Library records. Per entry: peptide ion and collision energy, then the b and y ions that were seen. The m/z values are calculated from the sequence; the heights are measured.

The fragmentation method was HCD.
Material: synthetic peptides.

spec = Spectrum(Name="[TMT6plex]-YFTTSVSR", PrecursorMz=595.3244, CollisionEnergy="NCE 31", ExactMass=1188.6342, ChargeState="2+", data={
    175.119: (840, "y(1)"),
    262.151: (110, "y(2)"),
    393.234: (490, "b(1)"),
    448.251: (80, "y(4)"),
    540.302: (300, "b(2)"),
    549.299: (110, "y(5)"),
    641.350: (320, "b(3)"),
    650.347: (300, "y(6)"),
    742.397: (370, "b(4)"),
    797.415: (880, "y(7)"),
    829.429: (1000, "b(5)"),
    928.498: (420, "b(6)"),
    1015.530: (550, "b(7)")
})

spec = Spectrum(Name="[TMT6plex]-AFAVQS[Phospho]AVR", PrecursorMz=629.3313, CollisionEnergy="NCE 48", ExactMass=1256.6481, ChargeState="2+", data={
    175.119: (860, "y(1)"),
    274.187: (70, "y(2)"),
    301.207: (510, "b(1)"),
    345.224: (90, "y(3)"),
    448.276: (570, "b(2)"),
    519.313: (1000, "b(3)"),
    618.381: (370, "b(4)"),
    746.440: (50, "b(5)")
})

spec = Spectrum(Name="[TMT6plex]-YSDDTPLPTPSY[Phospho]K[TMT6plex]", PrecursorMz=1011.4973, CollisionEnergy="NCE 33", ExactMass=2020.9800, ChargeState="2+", data={
    376.276: (220, "y(1)"),
    393.234: (200, "b(1)"),
    480.266: (80, "b(2)"),
    501.249: (20, "y(6)^2"),
    595.292: (400, "b(3)"),
    606.317: (20, "y(8)^2"),
    619.305: (70, "y(2)"),
    706.337: (40, "y(3)"),
    710.319: (1000, "b(4)"),
    803.390: (750, "y(4)"),
    811.367: (500, "b(5)"),
    904.438: (60, "y(5)"),
    908.420: (60, "b(6)"),
    1001.491: (780, "y(6)"),
    1021.504: (600, "b(7)"),
    1114.575: (90, "y(7)"),
    1211.627: (310, "y(8)"),
    1219.604: (190, "b(9)"),
    1312.675: (210, "y(9)"),
    1427.702: (70, "y(10)"),
    1629.761: (40, "y(12)")
})

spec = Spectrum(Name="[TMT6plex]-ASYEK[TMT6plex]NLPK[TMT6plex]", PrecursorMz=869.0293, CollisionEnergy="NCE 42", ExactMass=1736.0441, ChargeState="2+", data={
    301.207: (220, "b(1)"),
    376.276: (230, "y(1)"),
    388.239: (170, "b(2)"),
    473.328: (1000, "y(2)"),
    529.360: (80, "y(5)^2"),
    551.303: (110, "b(3)"),
    576.327: (210, "b(6)^2"),
    586.413: (130, "y(3)"),
    632.869: (70, "b(7)^2"),
    680.345: (270, "b(4)"),
    700.456: (100, "y(4)"),
    718.929: (40, "y(8)^2"),
    1037.603: (160, "b(5)"),
    1151.646: (410, "b(6)"),
    1264.730: (190, "b(7)"),
    1349.819: (40, "y(7)")
})

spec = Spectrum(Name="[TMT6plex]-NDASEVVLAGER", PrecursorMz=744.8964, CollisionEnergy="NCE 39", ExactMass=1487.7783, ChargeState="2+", data={
    175.119: (980, "y(1)"),
    304.162: (50, "y(2)"),
    344.213: (340, "b(1)"),
    361.183: (160, "y(3)"),
    432.220: (230, "y(4)"),
    459.240: (1000, "b(2)"),
    530.277: (230, "b(3)"),
    545.304: (170, "y(5)"),
    617.309: (180, "b(4)"),
    644.373: (120, "y(6)"),
    743.441: (300, "y(7)"),
    746.352: (960, "b(5)"),
    845.420: (850, "b(6)"),
    872.484: (80, "y(8)"),
    944.489: (560, "b(7)"),
    959.516: (180, "y(9)"),
    1030.553: (630, "y(10)"),
    1057.573: (170, "b(8)"),
    1128.610: (100, "b(9)"),
    1145.580: (180, "y(11)"),
    1185.631: (40, "b(10)"),
    1314.674: (120, "b(11)")
})

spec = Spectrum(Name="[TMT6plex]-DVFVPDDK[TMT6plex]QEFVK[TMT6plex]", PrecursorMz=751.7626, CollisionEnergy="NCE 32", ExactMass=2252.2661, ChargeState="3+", data={
    345.197: (420, "b(1)"),
    376.276: (430, "y(1)"),
    444.266: (350, "b(2)"),
    475.344: (120, "y(2)"),
    591.334: (510, "b(3)"),
    618.889: (1000, "y(6)^2"),
    622.413: (200, "y(3)"),
    676.403: (700, "y(7)^2"),
    687.887: (120, "b(8)^2"),
    690.402: (720, "b(4)"),
    733.916: (50, "y(8)^2"),
    751.455: (170, "y(4)"),
    782.443: (750, "y(9)^2"),
    816.438: (140, "b(10)^2"),
    831.977: (110, "y(10)^2"),
    879.514: (90, "y(5)"),
    889.972: (90, "b(11)^2"),
    902.482: (280, "b(6)"),
    905.511: (150, "y(11)^2"),
    955.045: (90, "y(12)^2"),
    1017.509: (270, "b(7)")
})

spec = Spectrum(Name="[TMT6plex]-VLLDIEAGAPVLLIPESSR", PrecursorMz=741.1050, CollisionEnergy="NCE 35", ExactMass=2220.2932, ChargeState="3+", data={
    175.119: (80, "y(1)"),
    329.239: (70, "b(1)"),
    349.183: (80, "y(3)"),
    442.323: (110, "b(2)"),
    555.407: (170, "b(3)"),
    555.830: (20, "y(10)^2"),
    575.278: (800, "y(5)"),
    670.434: (860, "b(4)"),
    688.362: (360, "y(6)"),
    783.518: (540, "b(5)"),
    801.446: (460, "y(7)"),
    912.560: (350, "b(6)"),
    914.531: (420, "y(8)"),
    983.597: (130, "b(7)"),
    1013.599: (130, "y(9)"),
    1040.619: (380, "b(8)"),
    1110.652: (1000, "y(10)"),
    1111.656: (980, "b(9)"),
    1238.710: (120, "y(12)"),
    1307.777: (40, "b(11)"),
    1309.747: (20, "y(13)")
})

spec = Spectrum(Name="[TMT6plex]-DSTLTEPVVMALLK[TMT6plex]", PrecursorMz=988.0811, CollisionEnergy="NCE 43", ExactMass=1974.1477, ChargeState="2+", data={
    345.197: (700, "b(1)"),
    376.276: (1000, "y(1)"),
    432.229: (500, "b(2)"),
    489.360: (590, "y(2)"),
    533.277: (990, "b(3)"),
    602.444: (310, "y(3)"),
    646.361: (670, "b(4)"),
    673.481: (240, "y(4)"),
    747.409: (510, "b(5)"),
    804.521: (190, "y(5)"),
    876.451: (810, "b(6)"),
    903.590: (120, "y(6)"),
    973.504: (160, "b(7)"),
    1002.658: (30, "y(7)"),
    1072.572: (210, "b(8)"),
    1099.711: (170, "y(8)"),
    1171.641: (120, "b(9)"),
    1228.754: (20, "y(9)"),
    1302.681: (50, "b(10)"),
    1329.801: (30, "y(10)"),
    1373.718: (30, "b(11)"),
    1486.802: (10, "b(12)")
})